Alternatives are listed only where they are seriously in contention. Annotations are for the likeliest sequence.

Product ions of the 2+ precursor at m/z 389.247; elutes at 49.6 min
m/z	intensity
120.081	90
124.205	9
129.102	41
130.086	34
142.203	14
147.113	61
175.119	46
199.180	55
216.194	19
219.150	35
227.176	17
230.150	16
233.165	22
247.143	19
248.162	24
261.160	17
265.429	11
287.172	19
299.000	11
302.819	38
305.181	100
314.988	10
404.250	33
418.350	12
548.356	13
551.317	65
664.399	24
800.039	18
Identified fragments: 147.113 (y1), 248.162 (y2), 305.181 (y3), 404.250 (y4), 551.317 (y5), 664.399 (y6), 227.176 (b2), 129.102 (y1-18), 130.086 (y1-17), 230.150 (y2-18), 287.172 (y3-18), 199.180 (a2), 219.150 (internal FV-28), 233.165 (internal LF-28), 247.143 (internal FV), 261.160 (internal LF), 120.081 (imm. F)
Possible identities:
#1 ILFVGTK: 0.99
Chemical formula: C38H64N8O9
Monoisotopic mass: 776.4796 Da
Share of listed intensity explained: 77%
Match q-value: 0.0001
Source protein: Small ribosomal subunit protein uS2 (rpsB, B4F2D3)
Neutral mass: 776.479 Da
Residues the ladder does not order: none

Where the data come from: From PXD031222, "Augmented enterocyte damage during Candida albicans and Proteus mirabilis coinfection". Species listed for the study: Candida albicans and Proteus mirabilis HI4320. Sample conditions: strain: HI4320; medium: KBM cell culture medium; treatment: none (unconditioned medium); time: 5 h. The enzyme used for digestion was trypsin. Mass spectrometer used: Q Exactive HF.